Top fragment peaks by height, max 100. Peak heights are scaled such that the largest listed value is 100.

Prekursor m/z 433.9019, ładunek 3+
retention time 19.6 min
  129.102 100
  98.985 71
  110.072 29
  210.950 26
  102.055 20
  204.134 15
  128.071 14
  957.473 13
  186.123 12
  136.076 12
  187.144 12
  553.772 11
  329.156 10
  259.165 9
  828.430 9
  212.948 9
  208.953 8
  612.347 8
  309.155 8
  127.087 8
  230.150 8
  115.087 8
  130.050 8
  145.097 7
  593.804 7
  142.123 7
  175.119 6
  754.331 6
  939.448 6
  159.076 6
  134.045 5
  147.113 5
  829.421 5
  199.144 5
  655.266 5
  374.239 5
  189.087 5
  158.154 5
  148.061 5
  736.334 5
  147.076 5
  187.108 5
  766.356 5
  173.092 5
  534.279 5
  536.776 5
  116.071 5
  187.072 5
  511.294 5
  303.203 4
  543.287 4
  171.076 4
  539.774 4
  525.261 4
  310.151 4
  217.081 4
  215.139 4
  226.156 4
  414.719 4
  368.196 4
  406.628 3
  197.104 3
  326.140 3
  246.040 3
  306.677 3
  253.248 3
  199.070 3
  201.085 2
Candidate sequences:
* ITKESETHAVGK - 0.99
PTMs: none; Molecular formula: C55H94N16O20; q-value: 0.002; Protein: Dentin sialophosphoprotein (DSPP, Q9NZW4); Taxon: Homo sapiens; Measured neutral mass: 1298.684 Da
Fragment assignments:
mz,ion
147.113,y1
204.134,y2
303.203,y3
374.239,y4
511.294,y5
612.347,y6
306.677,y6^2+
828.430,y8
414.719,y8^2+
957.473,y9
543.287,y10^2+
593.804,y11^2+
215.139,b2
129.102,y1-18
186.123,y2-18
187.108,y2-17
939.448,y9-18
534.279,y10-18^2+
539.774,b10-18^2+
187.144,a2
310.151,THA internal
102.055,Imm-E
110.072,Imm-H

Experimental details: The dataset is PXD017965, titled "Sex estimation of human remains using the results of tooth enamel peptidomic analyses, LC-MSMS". Sample from Homo sapiens. Enamel etched with 1.5 M HCl (three 4-min or one 10-min incubation), dried, desalted on SDB-XC StageTips; nanoLC on 50 cm C18 column, Q Exactive Plus, data-dependent HCD MS/MS. The sample: material: tooth enamel (archaeological remains). Sample preparation did not include digestion with a protease.